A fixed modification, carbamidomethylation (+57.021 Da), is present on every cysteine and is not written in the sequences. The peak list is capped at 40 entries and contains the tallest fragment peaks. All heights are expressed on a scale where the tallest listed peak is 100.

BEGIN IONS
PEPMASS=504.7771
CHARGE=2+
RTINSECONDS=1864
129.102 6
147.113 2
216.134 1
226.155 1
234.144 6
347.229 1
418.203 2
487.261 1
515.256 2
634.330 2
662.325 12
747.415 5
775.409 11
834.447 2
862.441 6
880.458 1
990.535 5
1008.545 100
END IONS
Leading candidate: RSSSPFLSK (99%)
PTMs: none
Calculated monoisotopic mass: 1007.5400 Da
Share of listed intensity explained: 96%
Cleavages seen: 5 of 8
Source protein: Cyclin-dependent kinase 12 (CDK12, Q9NYV4)
Observed mass: 1007.540 Da
Explained peaks: [(129.102, "y1-H2O"), (147.113, "y1"), (216.134, "y2-H2O"), (234.144, "y2"), (347.229, "y3"), (418.203, "b4"), (487.261, "a5"), (515.256, "b5"), (634.330, "a6"), (662.325, "b6"), (747.415, "a7"), (775.409, "b7"), (834.447, "a8"), (862.441, "b8"), (1008.545, "precursor")]

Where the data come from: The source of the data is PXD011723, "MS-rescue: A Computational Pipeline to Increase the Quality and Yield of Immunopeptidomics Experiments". Sample from Homo sapiens. Digestion protocol: none (no protease). MS used: Orbitrap Fusion Lumos.